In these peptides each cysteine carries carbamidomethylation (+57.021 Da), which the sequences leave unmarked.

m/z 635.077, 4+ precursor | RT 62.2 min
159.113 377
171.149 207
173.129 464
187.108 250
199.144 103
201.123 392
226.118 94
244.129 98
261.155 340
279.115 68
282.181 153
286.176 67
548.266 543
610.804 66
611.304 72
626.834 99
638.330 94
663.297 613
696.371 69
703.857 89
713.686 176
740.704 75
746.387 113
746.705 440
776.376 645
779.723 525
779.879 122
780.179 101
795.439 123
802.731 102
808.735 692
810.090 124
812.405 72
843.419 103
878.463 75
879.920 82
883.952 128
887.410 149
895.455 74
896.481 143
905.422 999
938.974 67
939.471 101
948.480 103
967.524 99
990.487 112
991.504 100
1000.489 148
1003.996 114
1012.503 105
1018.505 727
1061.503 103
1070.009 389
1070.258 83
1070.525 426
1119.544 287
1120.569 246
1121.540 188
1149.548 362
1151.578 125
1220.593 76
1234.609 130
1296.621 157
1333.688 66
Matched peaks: y2+ +NK = 261.155 | y5+ +GTE = 548.266 | y6+ +D = 663.297 | y7+ +L = 776.376 | y8+ +E = 905.422 | y9+ +I = 1018.505 | y10+ +M = 1149.548 | y11+ +F = 1296.621 | y15++ = 883.952 | y16++ +E = 948.480 | y17++ +Q = 1012.503 | y18++ +D = 1070.009 | y18+++ = 713.686 | y19++ +V = 1119.544 | y19+++ = 746.705 | y20+++ +V = 779.723 | y21+++ +S = 808.735 | b2+ +LS = 201.123 | y2-NH3+ = 244.129 | y8-H2O+ = 887.410 | y9-H2O+ = 1000.489 | y12-H2O++ = 703.857 | y16-H2O++ = 939.471 | y17-NH3++ = 1003.996 | y18-NH3++ = 1061.503 | b3-H2O+ = 282.181 | a2+ = 173.129 | internal SV-CO = 159.113 | internal VV-CO = 171.149 | internal SV = 187.108 | internal VV = 199.144 | internal FM = 279.115 | internal SVV = 286.176
Ranking:
#1 LSVVDQEKVDKFMIELDGTENK, 99%
Mods: none
Matched intensity: 74%
Bonds covered: 15 of 21
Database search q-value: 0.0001
Protein: Beta-enolase (Eno3, P21550)
Protein positions: 82-103
Taxon: Mus musculus
Neutral mass: 2536.279 Da
Stretches of unproven order: K8-K11, G18-E20, N21-K22

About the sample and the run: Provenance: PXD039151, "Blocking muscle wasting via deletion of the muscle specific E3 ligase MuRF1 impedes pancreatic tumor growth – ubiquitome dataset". The sample originates from Mus musculus. Sample conditions: material: tibialis anterior muscle (pooled); extract: diGly (K-ε-GG) ubiquitin remnant peptide enrichment. Enzyme: trypsin. Note that the data were acquired on Orbitrap Fusion Lumos with HCD fragmentation.